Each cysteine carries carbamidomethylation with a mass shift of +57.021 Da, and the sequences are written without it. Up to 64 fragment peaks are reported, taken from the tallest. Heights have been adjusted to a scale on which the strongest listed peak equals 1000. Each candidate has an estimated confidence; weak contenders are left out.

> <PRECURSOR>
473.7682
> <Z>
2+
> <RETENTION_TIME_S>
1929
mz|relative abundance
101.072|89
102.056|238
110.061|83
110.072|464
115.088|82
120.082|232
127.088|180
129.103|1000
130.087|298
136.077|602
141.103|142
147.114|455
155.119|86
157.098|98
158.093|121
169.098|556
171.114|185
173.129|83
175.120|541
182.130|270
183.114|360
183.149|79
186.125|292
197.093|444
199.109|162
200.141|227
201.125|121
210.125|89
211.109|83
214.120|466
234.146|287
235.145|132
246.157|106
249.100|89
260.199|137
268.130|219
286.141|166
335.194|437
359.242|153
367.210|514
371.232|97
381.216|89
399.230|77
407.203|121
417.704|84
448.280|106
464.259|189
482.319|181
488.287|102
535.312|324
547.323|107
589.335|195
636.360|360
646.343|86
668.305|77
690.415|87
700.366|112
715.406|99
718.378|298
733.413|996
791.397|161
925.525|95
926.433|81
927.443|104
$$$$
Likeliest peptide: VNPTSITSK 0.99
Elemental formula: C40H71N11O15 | Calculated monoisotopic mass: 945.5131 Da | Precursor mass error: +9.2 ppm | Explained intensity: 44% | Cleavages seen: 7 of 8 | Protein match: MHD domain-containing protein (CAALFM_C400420CA, A0A1D8PL12) | Position in protein: 655-663 | Measured neutral mass: 945.522 Da
Labelled peaks: 129.103 = y1-18; 733.413 = y7; 367.210 = y7^2+; 214.120 = b2; 147.114 = y1; 197.093 = b2-17; 335.194 = y3; 636.360 = y6; 535.312 = y5; 130.087 = y1-17; 186.125 = a2; 234.146 = y2; 268.130 = internal PTS-18; 286.141 = internal PTS; 448.280 = y4; 715.406 = y7-18

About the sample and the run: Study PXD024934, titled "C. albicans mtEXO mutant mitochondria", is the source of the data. Sampled organism(s): Candida albicans. The digest was prepared with trypsin. The instrument was LTQ Orbitrap Elite, and the fragmentation method was HCD.